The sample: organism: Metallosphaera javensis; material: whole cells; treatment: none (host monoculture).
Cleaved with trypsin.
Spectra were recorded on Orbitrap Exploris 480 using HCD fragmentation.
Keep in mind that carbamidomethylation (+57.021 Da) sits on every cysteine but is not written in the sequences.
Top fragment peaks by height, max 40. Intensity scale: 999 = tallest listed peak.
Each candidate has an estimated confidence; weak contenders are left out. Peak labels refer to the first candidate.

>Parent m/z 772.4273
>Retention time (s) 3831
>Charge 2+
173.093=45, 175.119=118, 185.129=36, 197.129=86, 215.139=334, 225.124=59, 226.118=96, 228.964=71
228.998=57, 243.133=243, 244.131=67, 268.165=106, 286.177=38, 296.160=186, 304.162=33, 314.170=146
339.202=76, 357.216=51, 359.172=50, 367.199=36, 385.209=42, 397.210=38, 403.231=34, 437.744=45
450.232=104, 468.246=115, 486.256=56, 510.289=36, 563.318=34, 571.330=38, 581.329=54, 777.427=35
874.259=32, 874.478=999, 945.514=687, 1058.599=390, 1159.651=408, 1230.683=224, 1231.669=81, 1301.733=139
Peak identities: 175.119 y1, 304.162 y2, 403.231 y3, 777.427 y6, 874.478 y7, 437.744 y7²⁺, 945.514 y8, 1058.599 y9, 1159.651 y10, 1230.683 y11, 1301.733 y12, 243.133 b2, 314.170 b3, 385.209 b4, 486.256 b5, 225.124 b2-H2O, 296.160 b3-H2O, 367.199 b4-H2O, 468.246 b5-H2O, 581.329 b6-H2O, 215.139 a2, 286.177 a3, 357.216 a4, 173.093 internal AT, 185.129 internal LA, 226.118 internal AAT-H2O, 244.131 internal AAT, 359.172 internal PNF
Best match: ELAATLAPNFIVER (99%)
Chemical formula: C70H114N18O21
Explained intensity: 86%
Cleavages seen: 10 of 13
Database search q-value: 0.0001
Residues whose order the peaks leave open: E1-L2, N9-I11